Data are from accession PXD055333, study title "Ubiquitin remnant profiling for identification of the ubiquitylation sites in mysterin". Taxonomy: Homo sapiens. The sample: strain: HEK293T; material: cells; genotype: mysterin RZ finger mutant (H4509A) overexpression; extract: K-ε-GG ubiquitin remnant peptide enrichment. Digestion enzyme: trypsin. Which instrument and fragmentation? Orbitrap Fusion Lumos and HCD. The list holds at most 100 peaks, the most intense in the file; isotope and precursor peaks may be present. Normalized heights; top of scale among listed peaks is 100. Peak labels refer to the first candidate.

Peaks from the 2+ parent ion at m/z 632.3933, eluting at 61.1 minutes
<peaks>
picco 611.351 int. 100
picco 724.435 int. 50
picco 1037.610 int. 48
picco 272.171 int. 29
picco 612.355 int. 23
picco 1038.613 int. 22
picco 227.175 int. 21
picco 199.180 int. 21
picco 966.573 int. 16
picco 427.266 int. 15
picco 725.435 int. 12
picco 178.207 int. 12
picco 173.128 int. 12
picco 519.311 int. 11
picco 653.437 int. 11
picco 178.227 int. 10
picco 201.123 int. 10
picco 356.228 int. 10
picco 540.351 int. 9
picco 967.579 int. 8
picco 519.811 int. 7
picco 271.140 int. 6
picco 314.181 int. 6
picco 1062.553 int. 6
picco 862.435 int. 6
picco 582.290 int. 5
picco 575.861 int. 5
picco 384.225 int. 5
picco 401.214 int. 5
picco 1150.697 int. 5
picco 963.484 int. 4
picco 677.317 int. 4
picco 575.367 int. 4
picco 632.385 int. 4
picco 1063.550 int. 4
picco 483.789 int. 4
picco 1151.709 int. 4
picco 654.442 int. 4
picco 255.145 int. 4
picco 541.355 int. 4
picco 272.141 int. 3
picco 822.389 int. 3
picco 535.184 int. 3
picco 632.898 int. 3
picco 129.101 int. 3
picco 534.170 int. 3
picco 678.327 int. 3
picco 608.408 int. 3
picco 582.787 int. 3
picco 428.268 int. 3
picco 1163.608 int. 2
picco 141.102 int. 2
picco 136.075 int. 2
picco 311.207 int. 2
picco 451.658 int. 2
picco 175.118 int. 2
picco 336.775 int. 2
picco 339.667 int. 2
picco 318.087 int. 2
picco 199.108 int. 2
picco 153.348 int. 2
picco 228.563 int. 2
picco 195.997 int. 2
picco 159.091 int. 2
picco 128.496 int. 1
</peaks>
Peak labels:
y1 175.118
a2 199.180
b2 227.175
y2-NH3 255.145
y2 272.171
int(AK(+114.04)) 314.181
int(K(+114.04)L) 356.228
y3 401.214
int(LAK(+114.04)) 427.266
int(LAK(+114.04)) 13C 428.268
y7²⁺ 483.789
y8²⁺ 519.311
y8²⁺ 13C 519.811
b4 540.351
b4 13C 541.355
y5 611.351
y5 13C 612.355
b5 653.437
b5 13C 654.442
y6 724.435
y6 13C 725.435
y7 966.573
y7 13C 967.579
y8 1037.610
y8 13C 1038.613
y9 1150.697
y9 13C 1151.709
Suggested sequence: ILAK(+114.04)LPIEPR
Probability: 99%
Other possibilities: -
PTMs: a diglycine remnant of ubiquitin on K4
Chemical formula: C58H102N16O15
Monoisotopic mass: 1262.7711 Da
Order taken from the database: P6-I7